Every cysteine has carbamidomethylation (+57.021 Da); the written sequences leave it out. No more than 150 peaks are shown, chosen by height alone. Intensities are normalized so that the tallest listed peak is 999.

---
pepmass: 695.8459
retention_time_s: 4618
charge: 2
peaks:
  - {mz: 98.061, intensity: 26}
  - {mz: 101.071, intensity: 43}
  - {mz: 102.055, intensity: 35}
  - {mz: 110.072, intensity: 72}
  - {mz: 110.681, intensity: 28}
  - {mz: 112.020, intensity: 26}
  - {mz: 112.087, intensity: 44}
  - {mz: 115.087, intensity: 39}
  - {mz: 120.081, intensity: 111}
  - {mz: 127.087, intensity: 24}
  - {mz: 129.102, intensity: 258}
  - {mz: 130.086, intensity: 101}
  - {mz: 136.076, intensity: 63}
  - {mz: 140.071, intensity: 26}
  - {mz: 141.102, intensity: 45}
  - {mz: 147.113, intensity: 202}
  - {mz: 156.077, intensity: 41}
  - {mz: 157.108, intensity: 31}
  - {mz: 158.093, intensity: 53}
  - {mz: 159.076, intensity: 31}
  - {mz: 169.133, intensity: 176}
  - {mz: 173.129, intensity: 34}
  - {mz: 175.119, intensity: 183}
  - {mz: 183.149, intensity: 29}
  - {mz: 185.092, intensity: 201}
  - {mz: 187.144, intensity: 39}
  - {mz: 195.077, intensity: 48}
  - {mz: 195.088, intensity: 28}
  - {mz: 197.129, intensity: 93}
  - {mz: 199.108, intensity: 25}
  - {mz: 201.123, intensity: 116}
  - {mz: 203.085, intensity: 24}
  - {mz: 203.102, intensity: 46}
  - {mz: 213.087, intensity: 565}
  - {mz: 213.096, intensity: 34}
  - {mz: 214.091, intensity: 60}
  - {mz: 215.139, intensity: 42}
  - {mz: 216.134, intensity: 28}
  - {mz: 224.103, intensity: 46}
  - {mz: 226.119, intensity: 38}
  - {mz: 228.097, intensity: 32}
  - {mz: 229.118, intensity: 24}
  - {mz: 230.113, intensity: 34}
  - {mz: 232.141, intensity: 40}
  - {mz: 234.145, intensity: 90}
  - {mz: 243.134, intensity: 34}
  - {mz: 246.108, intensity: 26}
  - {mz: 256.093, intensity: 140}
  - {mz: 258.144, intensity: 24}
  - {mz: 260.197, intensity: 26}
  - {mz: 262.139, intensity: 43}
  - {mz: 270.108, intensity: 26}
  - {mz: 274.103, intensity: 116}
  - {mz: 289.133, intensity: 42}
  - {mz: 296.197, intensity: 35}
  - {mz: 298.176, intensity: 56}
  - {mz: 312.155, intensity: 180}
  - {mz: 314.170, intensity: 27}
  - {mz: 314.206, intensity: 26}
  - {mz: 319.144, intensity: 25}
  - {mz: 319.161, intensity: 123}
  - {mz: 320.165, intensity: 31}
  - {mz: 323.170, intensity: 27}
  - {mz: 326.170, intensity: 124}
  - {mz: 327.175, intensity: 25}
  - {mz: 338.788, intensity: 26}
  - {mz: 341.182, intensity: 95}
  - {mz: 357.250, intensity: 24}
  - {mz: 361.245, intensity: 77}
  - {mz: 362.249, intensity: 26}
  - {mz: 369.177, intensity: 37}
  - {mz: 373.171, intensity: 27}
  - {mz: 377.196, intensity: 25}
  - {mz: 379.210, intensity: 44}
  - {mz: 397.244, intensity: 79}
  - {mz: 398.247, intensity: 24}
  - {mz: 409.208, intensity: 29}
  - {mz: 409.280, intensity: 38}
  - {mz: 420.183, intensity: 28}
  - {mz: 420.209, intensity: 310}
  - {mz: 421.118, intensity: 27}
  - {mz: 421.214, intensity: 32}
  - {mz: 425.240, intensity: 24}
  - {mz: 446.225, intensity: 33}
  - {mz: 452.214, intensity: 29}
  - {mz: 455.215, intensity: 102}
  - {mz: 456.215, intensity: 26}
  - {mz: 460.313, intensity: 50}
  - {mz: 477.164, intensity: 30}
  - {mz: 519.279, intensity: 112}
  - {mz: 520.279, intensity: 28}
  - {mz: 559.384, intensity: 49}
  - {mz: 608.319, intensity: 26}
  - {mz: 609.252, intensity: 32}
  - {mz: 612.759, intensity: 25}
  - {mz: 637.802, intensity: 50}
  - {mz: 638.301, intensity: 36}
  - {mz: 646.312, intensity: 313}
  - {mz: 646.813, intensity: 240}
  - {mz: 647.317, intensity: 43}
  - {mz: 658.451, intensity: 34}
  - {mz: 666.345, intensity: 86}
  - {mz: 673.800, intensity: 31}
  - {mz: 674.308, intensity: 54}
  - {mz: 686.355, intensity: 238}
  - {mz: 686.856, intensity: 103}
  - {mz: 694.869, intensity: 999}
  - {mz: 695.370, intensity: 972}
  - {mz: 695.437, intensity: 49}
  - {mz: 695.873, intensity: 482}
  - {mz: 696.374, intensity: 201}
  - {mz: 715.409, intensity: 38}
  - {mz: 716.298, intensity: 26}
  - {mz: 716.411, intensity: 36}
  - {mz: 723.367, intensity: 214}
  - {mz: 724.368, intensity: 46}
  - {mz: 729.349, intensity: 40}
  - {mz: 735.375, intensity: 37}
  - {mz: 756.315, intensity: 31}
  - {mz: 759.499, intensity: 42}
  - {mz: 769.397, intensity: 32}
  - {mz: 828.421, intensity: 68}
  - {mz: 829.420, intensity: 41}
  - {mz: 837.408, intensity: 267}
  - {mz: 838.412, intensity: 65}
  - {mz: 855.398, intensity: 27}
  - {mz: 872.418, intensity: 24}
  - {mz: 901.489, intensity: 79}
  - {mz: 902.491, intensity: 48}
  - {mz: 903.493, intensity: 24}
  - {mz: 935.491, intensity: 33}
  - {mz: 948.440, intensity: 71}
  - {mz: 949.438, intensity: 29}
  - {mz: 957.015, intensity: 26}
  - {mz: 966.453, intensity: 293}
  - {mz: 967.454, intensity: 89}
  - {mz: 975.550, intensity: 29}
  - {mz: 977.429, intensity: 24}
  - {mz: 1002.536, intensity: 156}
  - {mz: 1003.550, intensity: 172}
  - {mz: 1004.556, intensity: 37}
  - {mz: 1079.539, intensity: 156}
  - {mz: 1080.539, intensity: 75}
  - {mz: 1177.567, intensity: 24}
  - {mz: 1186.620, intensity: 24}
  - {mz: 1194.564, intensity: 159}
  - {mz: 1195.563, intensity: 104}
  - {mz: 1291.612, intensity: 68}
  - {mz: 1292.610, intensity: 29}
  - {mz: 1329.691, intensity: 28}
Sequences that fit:
1. VPDIENGFVTGDK [99%]
Formula: C61H95N15O22
Calculated mass: 1389.6776 Da
Mass error: -0.3 ppm
Intensity explained: 39%
Bonds covered: 12 of 12
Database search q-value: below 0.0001
Source protein: Sushi domain-containing protein (A0A8C4NNZ1)
Species: Dicentrarchus labrax
Measured neutral mass: 1389.677 Da
Order not shown by the fragments: none
Assigned peaks: [(102.055, "imm. E"), (120.081, "imm. F"), (129.102, "y1-18"), (130.086, "y1-17"), (147.113, "y1"), (169.133, "a2"), (197.129, "b2"), (256.093, "internal TGD-18"), (258.144, "internal VTG"), (262.139, "y2"), (274.103, "internal TGD"), (312.155, "b3"), (319.161, "y3"), (320.165, "y3 13C"), (326.170, "internal PDI"), (327.175, "internal PDI 13C"), (373.171, "internal VTGD"), (397.244, "a4"), (398.247, "a4 13C"), (420.209, "y4"), (421.214, "y4 13C"), (425.240, "b4"), (455.215, "internal PDIE"), (456.215, "internal PDIE 13C"), (519.279, "y5"), (520.279, "y5 13C"), (637.802, "y12-17^2"), (638.301, "y12-17^2 13C"), (646.312, "y12^2"), (646.813, "y12^2 13C"), (647.317, "y12^2 13C2"), (666.345, "y6"), (723.367, "y7"), (724.368, "y7 13C"), (837.408, "y8"), (838.412, "y8 13C"), (872.418, "b8"), (948.440, "y9-18"), (949.438, "y9-18 13C"), (966.453, "y9"), (967.454, "y9 13C"), (1079.539, "y10"), (1080.539, "y10 13C"), (1194.564, "y11"), (1195.563, "y11 13C"), (1291.612, "y12"), (1292.610, "y12 13C")]

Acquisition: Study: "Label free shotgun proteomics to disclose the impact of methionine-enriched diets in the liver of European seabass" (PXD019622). This one is from Dicentrarchus labrax. Experimental condition: material: liver; time: 85 days of feeding. Protein digestion was performed with trypsin. The peptides were measured on Q Exactive.